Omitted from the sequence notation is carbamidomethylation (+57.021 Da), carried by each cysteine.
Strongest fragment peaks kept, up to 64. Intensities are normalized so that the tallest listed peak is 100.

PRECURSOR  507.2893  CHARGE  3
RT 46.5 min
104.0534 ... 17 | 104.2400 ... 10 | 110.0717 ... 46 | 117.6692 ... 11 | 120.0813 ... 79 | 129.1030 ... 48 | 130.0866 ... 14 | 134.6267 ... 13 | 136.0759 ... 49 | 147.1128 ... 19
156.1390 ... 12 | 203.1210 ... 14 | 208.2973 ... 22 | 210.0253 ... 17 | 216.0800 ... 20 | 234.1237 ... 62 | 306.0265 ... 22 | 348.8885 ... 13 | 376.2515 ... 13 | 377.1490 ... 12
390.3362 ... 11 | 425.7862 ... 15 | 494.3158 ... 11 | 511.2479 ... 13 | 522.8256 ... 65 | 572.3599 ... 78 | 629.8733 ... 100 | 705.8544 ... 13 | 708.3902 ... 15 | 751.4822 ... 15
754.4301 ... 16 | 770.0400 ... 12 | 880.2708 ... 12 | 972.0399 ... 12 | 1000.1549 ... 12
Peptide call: NFDVGHVPIRLPR (very high)
Mods: none; Elemental formula: C69H110N22O17; Calculated monoisotopic mass: 1518.8419 Da; Intensity explained: 53%; Backbone bonds with an ion: 6 of 12; Taxon: Homo sapiens; Observed mass: 1518.846 Da; Residues the ladder does not order: N1-F2, P8-R13
Peak labels:
629.8733,y(11)²⁺
120.0813,immonium F
572.3599,y(10)²⁺
522.8256,y(9)²⁺
234.1237,a(2)
110.0717,immonium H
425.7862,y(7)²⁺
376.2515,y(6)²⁺
377.1490,b(3)
494.3158,y(8)²⁺

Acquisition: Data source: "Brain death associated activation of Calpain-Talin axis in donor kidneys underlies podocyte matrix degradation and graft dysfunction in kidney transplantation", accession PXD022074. This one is from Homo sapiens. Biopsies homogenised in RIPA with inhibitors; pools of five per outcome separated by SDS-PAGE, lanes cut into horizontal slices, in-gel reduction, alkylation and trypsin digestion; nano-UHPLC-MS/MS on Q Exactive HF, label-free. Sample conditions: run type: fraction series; material: kidney cortex biopsy, pooled; fraction: gel slice 23. Digestion: trypsin. The instrument in this experiment was Q Exactive HF.